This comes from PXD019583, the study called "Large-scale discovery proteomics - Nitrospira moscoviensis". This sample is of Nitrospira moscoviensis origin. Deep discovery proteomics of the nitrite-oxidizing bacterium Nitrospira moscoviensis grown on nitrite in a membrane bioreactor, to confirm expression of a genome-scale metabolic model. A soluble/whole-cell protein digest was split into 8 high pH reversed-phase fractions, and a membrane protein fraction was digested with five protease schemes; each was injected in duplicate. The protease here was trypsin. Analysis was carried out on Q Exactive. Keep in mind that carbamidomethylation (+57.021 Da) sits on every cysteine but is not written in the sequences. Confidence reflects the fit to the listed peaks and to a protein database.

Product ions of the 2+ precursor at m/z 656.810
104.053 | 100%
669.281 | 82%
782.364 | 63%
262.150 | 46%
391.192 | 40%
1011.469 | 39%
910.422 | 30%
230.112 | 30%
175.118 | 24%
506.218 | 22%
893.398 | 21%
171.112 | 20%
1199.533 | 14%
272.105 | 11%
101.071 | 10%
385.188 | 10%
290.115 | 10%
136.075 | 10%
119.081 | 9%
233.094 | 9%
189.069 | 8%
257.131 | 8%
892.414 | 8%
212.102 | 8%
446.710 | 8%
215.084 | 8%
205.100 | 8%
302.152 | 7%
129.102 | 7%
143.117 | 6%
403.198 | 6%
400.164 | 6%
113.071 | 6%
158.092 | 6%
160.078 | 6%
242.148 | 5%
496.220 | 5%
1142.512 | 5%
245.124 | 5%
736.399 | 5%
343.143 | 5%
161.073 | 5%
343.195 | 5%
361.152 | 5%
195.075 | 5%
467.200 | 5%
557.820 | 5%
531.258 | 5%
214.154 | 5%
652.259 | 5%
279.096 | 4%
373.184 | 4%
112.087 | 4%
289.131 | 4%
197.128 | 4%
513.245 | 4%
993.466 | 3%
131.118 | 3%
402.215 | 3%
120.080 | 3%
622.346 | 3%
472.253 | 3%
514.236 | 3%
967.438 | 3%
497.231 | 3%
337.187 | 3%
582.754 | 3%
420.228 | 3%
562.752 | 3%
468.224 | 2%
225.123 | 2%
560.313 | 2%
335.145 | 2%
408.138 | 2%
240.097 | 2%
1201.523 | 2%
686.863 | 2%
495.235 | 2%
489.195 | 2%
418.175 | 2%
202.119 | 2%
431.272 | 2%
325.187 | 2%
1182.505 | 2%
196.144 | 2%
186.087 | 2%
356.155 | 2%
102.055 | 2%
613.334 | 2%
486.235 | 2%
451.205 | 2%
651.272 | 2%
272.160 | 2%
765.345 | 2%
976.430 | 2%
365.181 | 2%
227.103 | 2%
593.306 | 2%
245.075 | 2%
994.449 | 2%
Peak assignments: immonium M 104.053; y5 669.281; y6 782.364; y2 262.150; y3 391.192; y8 1011.469; y7 910.422; internal TQ 230.112; y1 175.118; y4 506.218; y7-NH3 893.398; b2 171.112; y10 1199.533; internal GMT-H2O 272.105; immonium Q 101.071; b4-H2O 385.188; internal GMT 290.115; immonium Y 136.075; internal MT 233.094; internal GM 189.069; y7-H2O 892.414; internal TQ-H2O 212.102; y7-H2O 2+ 446.710; internal MT-H2O 215.084; internal MT-CO 205.100; b3 302.152; a2 143.117; b4 403.198; y1-NH3 158.092; internal QI 242.148; y9 1142.512; y2-NH3 245.124; internal MTQ-H2O 343.143; internal GM-CO 161.073; internal TQI 343.195; internal MTQ 361.152; b5 531.258; internal QI-CO 214.154; y5-NH3 652.259; internal YD 279.096; y3-H2O 373.184; immonium R-NH3 112.087; b5-H2O 513.245; y8-H2O 993.466; b5-NH3 514.236; y8-H2O 2+ 497.231; y9-H2O 2+ 562.752; y5 2+ 335.145; internal YDE 408.138; y4-NH3 489.195; internal GMTQ 418.175; internal TQ-CO 202.119; internal TQI-H2O 325.187; y10-NH3 1182.505; immonium E 102.055; y5-H2O 651.272; y6-NH3 765.345; internal DE 245.075; y8-NH3 994.449
Potential peptides: {"LGMTQIYDESR": 0.99}
Modified residues: none | Calculated monoisotopic mass: 1311.6129 Da | Backbone bonds with an ion: 10 of 10 | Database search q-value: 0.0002 | Protein match: Large ribosomal subunit protein uL3 (rplC, A0A0K2G9U3) | Residues: 10-20 | Measured neutral mass: 1311.605 Da